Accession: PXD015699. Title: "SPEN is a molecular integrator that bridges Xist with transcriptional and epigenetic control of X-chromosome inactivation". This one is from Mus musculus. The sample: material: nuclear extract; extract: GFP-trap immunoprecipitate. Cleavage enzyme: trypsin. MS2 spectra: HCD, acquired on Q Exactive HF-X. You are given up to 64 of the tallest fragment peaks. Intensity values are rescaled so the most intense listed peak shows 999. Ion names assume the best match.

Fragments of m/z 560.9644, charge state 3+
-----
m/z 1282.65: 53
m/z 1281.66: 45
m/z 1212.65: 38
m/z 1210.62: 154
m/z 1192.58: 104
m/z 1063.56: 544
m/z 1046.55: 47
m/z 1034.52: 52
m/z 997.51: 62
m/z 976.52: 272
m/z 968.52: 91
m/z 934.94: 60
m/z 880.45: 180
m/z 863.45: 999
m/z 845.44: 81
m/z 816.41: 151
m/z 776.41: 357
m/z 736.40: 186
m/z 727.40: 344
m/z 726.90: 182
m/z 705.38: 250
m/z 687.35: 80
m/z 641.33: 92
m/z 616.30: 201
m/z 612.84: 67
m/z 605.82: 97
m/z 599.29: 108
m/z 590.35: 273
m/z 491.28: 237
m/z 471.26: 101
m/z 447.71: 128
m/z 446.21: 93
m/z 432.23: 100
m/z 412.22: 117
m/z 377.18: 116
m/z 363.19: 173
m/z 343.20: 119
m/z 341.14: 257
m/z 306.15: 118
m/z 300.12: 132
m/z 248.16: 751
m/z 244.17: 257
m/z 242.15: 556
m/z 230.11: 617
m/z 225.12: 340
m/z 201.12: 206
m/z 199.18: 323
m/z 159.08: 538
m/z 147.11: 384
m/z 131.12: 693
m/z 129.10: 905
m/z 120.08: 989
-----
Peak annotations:
147.11 y_1 +K
248.16 y_2 +T
363.19 y_3 +D
491.28 y_4 +K
590.35 y_5 +V
705.38 y_6 +D
776.41 y_7 +A
863.45 y_8 +S
432.23 y_8^2
1063.56 y_10 +SI
1210.62 y_11 +F
605.82 y_11^2
1281.66 y_12 +A
641.33 y_12^2
242.15 b_2 +IQ
129.10 y_1-H2O
845.44 y_8-H2O
225.12 b_2-NH3
687.35 b_7-H2O
159.08 SA internal
201.12 SI internal
230.11 SAA internal
306.15 AFS internal
377.18 SAAF internal
120.08 immonium F
1282.65 y_12 M+1
Best hit: IQSAAFSISADVKDTK - 0.99
Elemental formula: C73H121N19O26; Mass error: -1.0 ppm; Bonds covered: 12 of 15; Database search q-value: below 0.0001; From protein: YLP motif-containing protein 1 (Ylpm1, D3YWX2); Taxon: Mus musculus; Precursor neutral mass: 1679.871 Da